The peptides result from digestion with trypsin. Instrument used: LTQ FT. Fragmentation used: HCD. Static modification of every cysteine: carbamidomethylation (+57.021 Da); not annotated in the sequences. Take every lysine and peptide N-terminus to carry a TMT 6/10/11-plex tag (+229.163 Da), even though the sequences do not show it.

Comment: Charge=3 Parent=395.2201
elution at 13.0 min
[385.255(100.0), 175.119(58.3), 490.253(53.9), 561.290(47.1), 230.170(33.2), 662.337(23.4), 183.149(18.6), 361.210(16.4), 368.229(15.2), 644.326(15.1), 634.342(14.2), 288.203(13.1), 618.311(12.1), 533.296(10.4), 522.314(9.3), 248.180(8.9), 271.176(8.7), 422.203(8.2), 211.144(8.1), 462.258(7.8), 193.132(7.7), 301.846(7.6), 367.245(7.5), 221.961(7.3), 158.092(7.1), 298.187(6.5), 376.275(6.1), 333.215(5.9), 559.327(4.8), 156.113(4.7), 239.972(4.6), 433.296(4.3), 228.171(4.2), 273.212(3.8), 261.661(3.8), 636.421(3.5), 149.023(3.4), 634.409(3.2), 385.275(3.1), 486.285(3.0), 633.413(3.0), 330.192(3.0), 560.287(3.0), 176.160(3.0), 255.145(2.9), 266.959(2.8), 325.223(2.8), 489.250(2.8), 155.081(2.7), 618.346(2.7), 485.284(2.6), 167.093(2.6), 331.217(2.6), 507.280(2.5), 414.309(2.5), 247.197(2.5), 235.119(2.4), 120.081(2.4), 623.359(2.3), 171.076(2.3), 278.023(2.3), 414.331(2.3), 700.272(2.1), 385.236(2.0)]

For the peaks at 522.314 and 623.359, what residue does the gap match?
That is a gap of 101.045, so it matches threonine (T) (residue mass 101.048).

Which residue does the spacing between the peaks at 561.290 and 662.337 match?
Gap of 101.047 observed, consistent with residue mass 101.048 for threonine (T).

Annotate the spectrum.
- y1 +R, 175.119
- y2 +I, 288.203
- y3 +P, 385.255
- y3++, 193.132
- y4 +H, 522.314
- y4++, 261.661
- y5 +T, 623.359
- b1 +M, 361.210
- b2 +E, 490.253
- b3 +A, 561.290
- b4 +T, 662.337
- y1-NH3, 158.092
- y2-NH3, 271.176
- y3-H2O, 367.245
- y3-NH3, 368.229
- b4-H2O, 644.326
- a1, 333.215
- a2, 462.258
- a3, 533.296
- a4, 634.342
- internal-PI-CO, 183.149
- internal-PI, 211.144
- internal-HP, 235.119
- intact tag, 230.170

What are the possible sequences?
MEATHPIR (99%)

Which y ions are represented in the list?
y1, y2, y3, y4 and y5.

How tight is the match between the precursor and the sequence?
Theoretical m/z = 395.2200, thus error = +0.2 ppm.

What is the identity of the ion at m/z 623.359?
The peak at m/z 623.359 is the ion y5, which here means the last 5 residues (THPIR), charge 1+.

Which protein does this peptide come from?
14-3-3zeta (A0A977THL2), residues 187 to 194.